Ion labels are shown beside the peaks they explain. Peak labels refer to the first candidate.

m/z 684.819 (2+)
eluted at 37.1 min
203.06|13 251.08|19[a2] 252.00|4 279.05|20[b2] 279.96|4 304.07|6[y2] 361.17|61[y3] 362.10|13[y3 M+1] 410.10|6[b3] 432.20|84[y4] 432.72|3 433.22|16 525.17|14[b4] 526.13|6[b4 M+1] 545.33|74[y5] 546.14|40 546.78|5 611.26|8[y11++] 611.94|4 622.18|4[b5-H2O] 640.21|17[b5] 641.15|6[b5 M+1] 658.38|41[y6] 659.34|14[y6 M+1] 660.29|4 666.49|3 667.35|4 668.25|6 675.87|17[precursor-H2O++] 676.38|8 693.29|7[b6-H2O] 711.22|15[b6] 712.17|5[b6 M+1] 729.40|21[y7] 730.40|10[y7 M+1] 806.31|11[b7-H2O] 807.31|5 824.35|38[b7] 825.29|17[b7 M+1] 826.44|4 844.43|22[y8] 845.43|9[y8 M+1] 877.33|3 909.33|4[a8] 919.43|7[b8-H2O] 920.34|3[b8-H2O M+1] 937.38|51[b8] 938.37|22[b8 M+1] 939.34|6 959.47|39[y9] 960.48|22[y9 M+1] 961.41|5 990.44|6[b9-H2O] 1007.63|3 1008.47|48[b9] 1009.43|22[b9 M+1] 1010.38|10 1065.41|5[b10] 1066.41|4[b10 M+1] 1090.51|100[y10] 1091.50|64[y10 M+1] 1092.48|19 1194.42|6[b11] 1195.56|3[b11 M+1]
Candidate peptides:
1) FMMDDALLAGER - 99%
PTMs: none; Share of listed intensity explained: 85%; Bonds covered: 11 of 11; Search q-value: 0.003; Neutral mass: 1367.623 Da; Cleavage: one end was not made by the enzyme

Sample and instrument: The study asks which serum proteins travel with IgA1 in circulating immune complexes in IgA nephropathy. Serum IgA1 from patients and healthy controls was purified and separated by size exclusion chromatography into three molecular forms: immune complexes, polymeric IgA1 and monomeric IgA1. Each form was proteolytically digested and its proteome profiled by LC-MS. Experimental condition: organism: Homo sapiens; material: blood serum; extract: polymeric IgA1 fraction. The protease used was trypsin. Instrument used: LTQ Orbitrap Velos. The fragment scans are low resolution (about ±0.5 m/z).